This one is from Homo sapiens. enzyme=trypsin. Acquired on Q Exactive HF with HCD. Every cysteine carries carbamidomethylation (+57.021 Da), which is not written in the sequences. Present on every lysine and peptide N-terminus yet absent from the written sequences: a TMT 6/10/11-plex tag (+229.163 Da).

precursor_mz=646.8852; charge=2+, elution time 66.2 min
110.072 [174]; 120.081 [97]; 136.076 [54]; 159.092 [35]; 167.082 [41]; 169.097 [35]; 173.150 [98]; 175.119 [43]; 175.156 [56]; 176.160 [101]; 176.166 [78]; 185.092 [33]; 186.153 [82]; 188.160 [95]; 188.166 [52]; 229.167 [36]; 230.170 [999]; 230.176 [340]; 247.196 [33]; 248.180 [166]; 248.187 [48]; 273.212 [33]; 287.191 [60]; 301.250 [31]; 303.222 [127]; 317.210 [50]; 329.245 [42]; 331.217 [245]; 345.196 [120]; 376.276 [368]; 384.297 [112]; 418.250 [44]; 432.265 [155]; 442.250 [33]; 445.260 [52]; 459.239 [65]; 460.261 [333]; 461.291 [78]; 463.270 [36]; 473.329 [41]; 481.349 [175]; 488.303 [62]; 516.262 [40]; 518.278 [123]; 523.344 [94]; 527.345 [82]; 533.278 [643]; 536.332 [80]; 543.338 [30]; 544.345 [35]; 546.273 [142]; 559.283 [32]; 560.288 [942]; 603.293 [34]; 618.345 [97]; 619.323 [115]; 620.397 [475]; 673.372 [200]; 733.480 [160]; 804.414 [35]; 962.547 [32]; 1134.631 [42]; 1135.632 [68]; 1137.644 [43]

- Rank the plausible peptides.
  TNDLPFK
How sure: 0.99
Lower-ranked matches: none in contention

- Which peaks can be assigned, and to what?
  [(120.081, "imm. F"), (230.170, "tag ion"), (303.222, "a1"), (331.217, "b1"), (376.276, "y1"), (445.260, "b2"), (523.344, "y2"), (560.288, "b3"), (620.397, "y3"), (673.372, "b4"), (733.480, "y4"), (962.547, "y6")]

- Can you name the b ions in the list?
  b1, b2, b3 and b4.